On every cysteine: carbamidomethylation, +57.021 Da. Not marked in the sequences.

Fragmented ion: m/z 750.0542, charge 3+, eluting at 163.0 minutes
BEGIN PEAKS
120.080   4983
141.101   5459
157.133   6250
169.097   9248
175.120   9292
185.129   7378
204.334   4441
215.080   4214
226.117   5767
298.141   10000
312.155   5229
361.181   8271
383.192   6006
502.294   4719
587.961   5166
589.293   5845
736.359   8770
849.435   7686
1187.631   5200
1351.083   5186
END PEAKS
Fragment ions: 120.080: immonium F, 141.101: internal-PA-CO, 157.133: a2, 169.097: internal-PA, 175.120: y1, 185.129: b2, 226.117: internal-PQ, 298.141: internal-PAE, 361.181: y3, 383.192: b4-H2O, 589.293: y5, 736.359: y6, 849.435: y7, 1187.631: y10
Top candidate: ALESLPAEYSPQLLFLDADR - 90%
Modified residues: none
Chemical formula: C102H158N24O33
Error: -0.7 ppm
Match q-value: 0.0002
Taxon: Proteus mirabilis
Neutral mass: 2247.141 Da
Order taken from the database: A1-L2, E3-S10, P11-L13, L16-D17, A18-D19

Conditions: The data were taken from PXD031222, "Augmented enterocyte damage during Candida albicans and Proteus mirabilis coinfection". Species in the dataset: Candida albicans and Proteus mirabilis HI4320. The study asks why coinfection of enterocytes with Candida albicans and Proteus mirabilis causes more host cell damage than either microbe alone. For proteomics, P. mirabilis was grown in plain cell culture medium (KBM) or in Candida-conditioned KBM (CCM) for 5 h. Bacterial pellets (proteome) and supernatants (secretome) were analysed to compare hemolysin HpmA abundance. The sample: strain: HI4320; medium: KBM cell culture medium; treatment: none (unconditioned medium); time: 5 h. Protein digestion was performed with trypsin. The peptides were measured on Q Exactive HF.